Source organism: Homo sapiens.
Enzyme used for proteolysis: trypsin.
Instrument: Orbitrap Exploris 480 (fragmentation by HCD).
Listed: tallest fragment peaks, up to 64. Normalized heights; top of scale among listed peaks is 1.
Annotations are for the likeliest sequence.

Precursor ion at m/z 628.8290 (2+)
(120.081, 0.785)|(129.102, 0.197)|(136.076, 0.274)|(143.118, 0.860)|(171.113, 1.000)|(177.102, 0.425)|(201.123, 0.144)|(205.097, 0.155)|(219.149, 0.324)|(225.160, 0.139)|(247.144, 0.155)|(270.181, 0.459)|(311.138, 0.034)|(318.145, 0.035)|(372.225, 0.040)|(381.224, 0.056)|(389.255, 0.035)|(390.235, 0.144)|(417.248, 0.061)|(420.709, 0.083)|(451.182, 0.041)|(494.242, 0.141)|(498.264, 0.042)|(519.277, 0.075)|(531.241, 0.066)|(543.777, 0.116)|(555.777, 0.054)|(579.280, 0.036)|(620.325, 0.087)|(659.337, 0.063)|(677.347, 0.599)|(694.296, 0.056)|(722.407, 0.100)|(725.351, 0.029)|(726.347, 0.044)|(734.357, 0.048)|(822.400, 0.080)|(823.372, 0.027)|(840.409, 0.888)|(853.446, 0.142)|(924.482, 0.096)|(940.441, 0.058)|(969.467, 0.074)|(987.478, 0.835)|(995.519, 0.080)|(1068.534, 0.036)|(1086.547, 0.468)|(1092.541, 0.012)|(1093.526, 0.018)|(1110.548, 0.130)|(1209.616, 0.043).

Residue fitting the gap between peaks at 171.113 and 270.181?
The step is 99.068; valine (V) has residue mass 99.068 and matches it.

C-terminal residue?
K = lysine.

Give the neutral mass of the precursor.
M = (m/z − 1.00728) × 2 = 1255.643 Da.

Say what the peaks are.
- 120.081: immonium F
- 129.102: y1-18
- 136.076: immonium Y
- 143.118: a2
- 171.113: b2
- 219.149: int VF-28
- 247.144: int VF
- 270.181: b3
- 311.138: int FY
- 372.225: y3-18
- 389.255: a4
- 390.235: y3
- 417.248: b4
- 420.709: y7^2
- 451.182: int YGTE
- 494.242: y8^2
- 498.264: b9^2
- 519.277: y4
- 543.777: y9^2
- 555.777: b10^2
- 620.325: y5
- 659.337: y6-18
- 677.347: y6
- 822.400: y7-18
- 840.409: y7
- 969.467: y8-18
- 987.478: y8
- 995.519: b9
- 1068.534: y9-18
- 1086.547: y9
- 1092.541: b10-18
- 1093.526: b10-17
- 1110.548: b10

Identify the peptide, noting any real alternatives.
AVVFYGTEKDK (prob. 0.99)

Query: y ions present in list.
y3, y4, y5, y6, y7, y8 and y9.

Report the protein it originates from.
X-ray repair cross-complementing protein 6 (XRCC6, P12956), residues 84 to 94.

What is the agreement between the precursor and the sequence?
The deviation from the calculated m/z of 628.8297 is -1.1 ppm.